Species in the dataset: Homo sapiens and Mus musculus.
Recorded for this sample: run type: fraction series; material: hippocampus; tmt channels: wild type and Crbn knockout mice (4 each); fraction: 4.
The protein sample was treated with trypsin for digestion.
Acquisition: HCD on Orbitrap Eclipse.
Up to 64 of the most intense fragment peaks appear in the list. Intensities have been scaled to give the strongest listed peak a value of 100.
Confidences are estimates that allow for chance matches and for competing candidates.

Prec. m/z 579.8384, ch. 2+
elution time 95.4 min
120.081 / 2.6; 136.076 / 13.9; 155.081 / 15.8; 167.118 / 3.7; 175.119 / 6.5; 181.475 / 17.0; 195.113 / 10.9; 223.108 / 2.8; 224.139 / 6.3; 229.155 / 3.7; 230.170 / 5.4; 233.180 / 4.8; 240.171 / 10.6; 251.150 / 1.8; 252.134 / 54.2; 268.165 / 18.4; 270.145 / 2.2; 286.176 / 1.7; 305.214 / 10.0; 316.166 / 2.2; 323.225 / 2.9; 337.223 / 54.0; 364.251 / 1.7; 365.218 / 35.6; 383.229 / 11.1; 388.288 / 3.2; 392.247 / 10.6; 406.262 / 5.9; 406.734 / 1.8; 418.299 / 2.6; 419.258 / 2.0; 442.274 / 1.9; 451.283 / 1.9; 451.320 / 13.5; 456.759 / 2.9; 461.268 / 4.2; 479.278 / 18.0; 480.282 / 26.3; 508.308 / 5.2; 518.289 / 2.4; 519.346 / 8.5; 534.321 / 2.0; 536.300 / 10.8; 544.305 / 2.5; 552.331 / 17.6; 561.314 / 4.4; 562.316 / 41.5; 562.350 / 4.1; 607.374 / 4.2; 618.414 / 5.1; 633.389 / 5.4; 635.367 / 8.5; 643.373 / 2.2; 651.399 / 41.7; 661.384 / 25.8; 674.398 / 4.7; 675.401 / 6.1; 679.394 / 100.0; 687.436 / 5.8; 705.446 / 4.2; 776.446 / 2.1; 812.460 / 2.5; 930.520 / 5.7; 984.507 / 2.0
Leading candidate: (tmtpro)-SSTVPPGLP, near certain, 99%
Mods: a TMTpro tag on the N-terminus | Molecular formula: C46[13C]7H88N10[15N]2O16 | Calculated mass: 1157.6617 Da | Precursor mass error: +0.5 ppm | Backbone bonds with an ion: 6 of 8 | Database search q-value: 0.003 | Protein match: Microtubule-associated protein 1B (Map1b, P14873) | Residues: 2343-2351 | Measured neutral mass: 1157.662 Da
Assignments:
229.155 y2
252.134 int PPG
268.165 y3-H2O
286.176 y3
305.214 intact tag
364.251 a1
365.218 y4-H2O
383.229 y4
392.247 b1
451.283 a2
461.268 b2-H2O
479.278 b2
480.282 y5
552.331 a3
562.316 b3-H2O
651.399 a4
661.384 b4-H2O
679.394 b4
776.446 b5
930.520 b7